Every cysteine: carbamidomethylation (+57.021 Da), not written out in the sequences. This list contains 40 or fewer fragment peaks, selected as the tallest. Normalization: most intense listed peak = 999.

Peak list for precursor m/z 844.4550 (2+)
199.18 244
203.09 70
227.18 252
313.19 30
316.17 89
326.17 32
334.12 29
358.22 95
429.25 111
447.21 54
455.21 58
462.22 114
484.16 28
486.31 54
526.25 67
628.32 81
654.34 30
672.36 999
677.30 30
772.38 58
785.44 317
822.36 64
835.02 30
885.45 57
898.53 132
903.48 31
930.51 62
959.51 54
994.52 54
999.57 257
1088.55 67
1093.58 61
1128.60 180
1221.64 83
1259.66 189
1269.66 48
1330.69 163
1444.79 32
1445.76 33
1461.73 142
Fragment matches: {"y4": 462.22, "y6 +PI": 672.36, "y7 +I": 785.44, "y8 +L": 898.53, "y9 +T": 999.57, "y10 +Q[Deamidated]": 1128.60, "y11 +M": 1259.66, "y12 +A": 1330.69, "y13 +M": 1461.73, "b2 +LI": 227.18, "b3 +M": 358.22, "b4 +A": 429.25, "b8": 903.48, "y6-H2O": 654.34, "b7-H2O": 772.38, "b8-H2O": 885.45, "a2": 199.18, "internal MA": 203.09, "internal IMA": 316.17, "internal PID": 326.17, "internal MAM": 334.12, "internal IMAM": 447.21, "internal PIDE": 455.21, "internal PIDEA": 526.25}
Interpretation: LIMAMQ[Deamidated]TLIPIDEAK - very strong
Elemental formula: C75H130N16O23S2
Calculated monoisotopic mass: 1686.8936 Da
Precursor mass error: +1.1 ppm
Backbone bonds with an ion: 9 of 14
Measured neutral mass: 1686.895 Da
Order not fixed by the main ion series: P10-I11, D12-K15

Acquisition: Source species: Homo sapiens. Recorded for this sample: run type: fraction series; material: cell lysate tryptic digest; method: 2D SCX-RP UHPLC-MS/MS, long gradients; fraction: SCX 20 mM salt step. The digest was prepared with trypsin. Ion dissociation was performed by HCD.